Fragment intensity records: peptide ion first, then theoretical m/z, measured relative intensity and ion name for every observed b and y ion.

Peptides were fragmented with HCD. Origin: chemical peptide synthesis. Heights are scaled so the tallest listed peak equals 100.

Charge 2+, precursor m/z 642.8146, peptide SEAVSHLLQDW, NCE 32
205.097 [72] [y1] 217.082 [100] [b2] 288.119 [53] [b3] 320.124 [81] [y2] 362.685 [5] [b7++] 448.183 [9] [y3] 611.278 [33] [b6] 724.362 [79] [b7]
811.410 [5] [y6] 837.446 [55] [b8] 898.442 [17] [y7] 965.505 [33] [b9] 997.510 [10] [y8] 1068.547 [21] [y9] 1080.532 [48] [b10]

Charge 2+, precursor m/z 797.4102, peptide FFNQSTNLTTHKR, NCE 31
175.119 [36] [y1] 295.144 [35] [b2] 303.214 [20] [y2] 409.187 [22] [b3] 440.273 [18] [y3] 529.291 [3] [y9++] 537.246 [11] [b4] 541.320 [21] [y4]
593.320 [9] [y10++] 642.368 [41] [y5] 650.342 [80] [y11++] 723.876 [33] [y12++] 755.452 [22] [y6] 869.495 [33] [y7] 970.543 [49] [y8] 1057.575 [100] [y9]
1185.633 [31] [y10] 1299.676 [36] [y11] 1419.702 [9] [b12] 1446.745 [3] [y12]

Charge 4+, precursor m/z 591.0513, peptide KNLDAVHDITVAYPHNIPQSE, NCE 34
148.060 [97] [y1] 235.092 [98] [y2] 243.145 [4] [b2] 363.151 [2] [y3] 389.714 [17] [b7++] 447.227 [100] [b8++] 460.204 [12] [y4] 471.256 [9] [b4]
503.769 [31] [b9++] 513.272 [3] [b14+++] 542.293 [5] [b5] 554.293 [37] [b10++] 558.958 [33] [b15+++] 596.972 [90] [b16+++] 603.828 [18] [b11++] 634.667 [28] [b17+++]
639.346 [41] [b12++] 641.362 [22] [b6] 720.878 [14] [b13++] 769.404 [6] [b14++] 778.421 [6] [b7] 837.934 [5] [b15++] 893.448 [13] [b8] 894.955 [16] [b16++]
921.442 [5] [y8] 951.497 [10] [b17++] 1006.532 [3] [b9] 1277.685 [4] [b12] 1440.748 [3] [b13]

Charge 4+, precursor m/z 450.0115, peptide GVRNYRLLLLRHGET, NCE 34
120.066 [70] [y1] 157.097 [5] [b2] 249.108 [1] [y2] 313.198 [4] [b3] 427.241 [5] [b4] 430.248 [15] [b7++] 443.188 [2] [y4] 452.286 [59] [b11+++]
469.775 [2] [y8++] 486.791 [29] [b8++] 497.972 [45] [b12+++] 516.979 [73] [b13+++] 526.317 [3] [y9++] 543.333 [28] [b9++] 559.994 [100] [b14+++] 590.305 [4] [b5]
599.290 [5] [y5] 599.875 [15] [b10++] 677.925 [22] [b11++] 712.374 [5] [y6] 825.458 [2] [y7]

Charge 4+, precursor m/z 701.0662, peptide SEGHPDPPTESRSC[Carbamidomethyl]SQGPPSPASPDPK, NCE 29
147.113 [4] [y1] 244.166 [68] [y2] 356.187 [8] [y7++] 360.651 [1] [b7++] 409.177 [3] [b8++] 411.162 [25] [b4] 448.230 [2] [y9++] 456.245 [8] [y4]
459.701 [2] [b9++] 496.756 [18] [y10++] 524.223 [1] [b10++] 525.267 [2] [y11++] 542.227 [3] [b15+++] 543.277 [6] [y5] 584.913 [1] [b16+++] 603.920 [10] [b17+++]
614.314 [5] [y6] 623.242 [46] [b6] 645.789 [3] [b12++] 668.622 [4] [b19+++] 689.305 [2] [b13++] 694.657 [4] [y20+++] 697.633 [2] [b20+++] 711.367 [50] [y7]
720.295 [4] [b7] 769.320 [6] [b14++] 798.399 [12] [y8] 812.836 [11] [b15++] 876.866 [18] [b16++] 895.452 [50] [y9] 905.376 [100] [b17++] 953.903 [2] [b18++]
992.505 [5] [y10] 1002.429 [2] [b19++] 1045.945 [8] [b20++] 1047.438 [4] [b10] 1049.526 [2] [y11] 1173.506 [2] [b23++]

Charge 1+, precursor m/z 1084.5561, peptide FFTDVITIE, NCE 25
261.145 [6] [y2] 295.144 [9] [b2] 362.192 [4] [y3] 396.192 [7] [b3] 475.276 [12] [y4] 511.219 [44] [b4] 610.287 [100] [b5] 723.371 [68] [b6]
790.419 [6] [y7] 824.419 [47] [b7] 937.488 [16] [y8] 937.503 [16] [b8]

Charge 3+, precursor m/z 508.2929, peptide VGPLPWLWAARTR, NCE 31
157.097 [4] [b2] 175.119 [4] [y1] 254.150 [5] [b3] 276.167 [1] [y2] 367.234 [1] [b4] 380.714 [1] [y6++] 437.256 [2] [y7++] 503.305 [1] [y4]
530.296 [4] [y8++] 574.342 [1] [y5] 578.822 [100] [y9++] 635.364 [9] [y10++] 683.891 [15] [y11++] 712.401 [36] [y12++] 760.421 [2] [y6] 763.450 [1] [b7]
873.505 [1] [y7]

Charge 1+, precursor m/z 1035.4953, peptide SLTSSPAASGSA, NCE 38
177.087 [23] [y2] 201.123 [100] [b2] 234.108 [17] [y3] 302.171 [45] [b3] 321.140 [13] [y4] 389.203 [7] [b4] 392.178 [23] [y5] 463.215 [7] [y6]
476.235 [8] [b5] 560.267 [70] [y7] 647.299 [4] [y8]

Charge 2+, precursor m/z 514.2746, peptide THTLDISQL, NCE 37
132.102 [26] [y1] 239.114 [88] [b2] 260.160 [4] [y2] 284.640 [2] [b5++] 340.162 [37] [b3] 347.193 [1] [y3] 384.698 [2] [b7++] 453.246 [10] [b4]
568.273 [100] [b5] 681.357 [17] [b6] 768.389 [3] [b7] 896.447 [1] [b8]

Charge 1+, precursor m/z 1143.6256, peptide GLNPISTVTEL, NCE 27
171.113 [5] [b2] 261.145 [3] [y2] 285.156 [37] [b3] 362.192 [17] [y3] 382.208 [48] [b4] 461.261 [3] [y4] 495.293 [42] [b5] 562.308 [5] [y5]
582.325 [45] [b6] 649.340 [15] [y6] 683.372 [53] [b7] 782.441 [89] [b8] 859.477 [100] [y8] 883.488 [42] [b9] 973.520 [9] [y9] 1012.531 [33] [b10]

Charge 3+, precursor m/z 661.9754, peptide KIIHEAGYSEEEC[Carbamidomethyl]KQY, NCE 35
182.081 [100] [y1] 242.186 [12] [b2] 246.668 [15] [b4++] 310.140 [33] [y2] 311.190 [32] [b5++] 346.708 [23] [b6++] 355.270 [25] [b3] 375.219 [49] [b7++]
438.235 [49] [y3] 456.751 [42] [b8++] 492.329 [62] [b4] 500.267 [26] [b9++] 564.788 [24] [b10++] 598.265 [47] [y4] 621.372 [32] [b5] 629.309 [23] [b11++]
692.409 [32] [b6] 693.830 [10] [b12++] 727.308 [26] [y5] 749.430 [79] [b7] 773.846 [9] [b13++] 815.328 [7] [y13++] 837.893 [7] [b14++] 856.351 [35] [y6]
901.923 [14] [b15++] 912.494 [67] [b8] 985.393 [11] [y7] 999.526 [25] [b9] 1072.425 [20] [y8] 1128.568 [15] [b10] 1257.611 [11] [b11] 1386.654 [6] [b12]

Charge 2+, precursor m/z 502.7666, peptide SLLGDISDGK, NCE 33
147.113 [89] [y1] 201.123 [100] [b2] 204.134 [28] [y2] 314.207 [12] [b3] 319.161 [9] [y3] 402.709 [7] [y8++] 406.193 [27] [y4] 486.256 [7] [b5]
519.277 [35] [y5] 634.304 [20] [y6] 691.326 [89] [y7] 804.410 [97] [y8]

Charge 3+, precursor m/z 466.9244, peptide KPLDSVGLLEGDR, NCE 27
175.119 [11] [y1] 226.155 [1] [b2] 238.609 [1] [y4++] 290.146 [2] [y2] 295.151 [19] [y5++] 320.687 [1] [b6++] 339.239 [2] [b3] 347.167 [52] [y3]
349.198 [2] [b7++] 351.693 [1] [y6++] 380.203 [1] [y7++] 405.740 [2] [b8++] 454.266 [2] [b4] 462.282 [1] [b9++] 473.254 [1] [y9++] 476.210 [100] [y4]
526.803 [1] [b10++] 541.298 [14] [b5] 589.294 [60] [y5] 640.366 [10] [b6] 697.388 [58] [b7] 702.378 [5] [y6] 759.400 [14] [y7] 810.472 [62] [b8]
923.556 [7] [b9] 945.500 [1] [y9]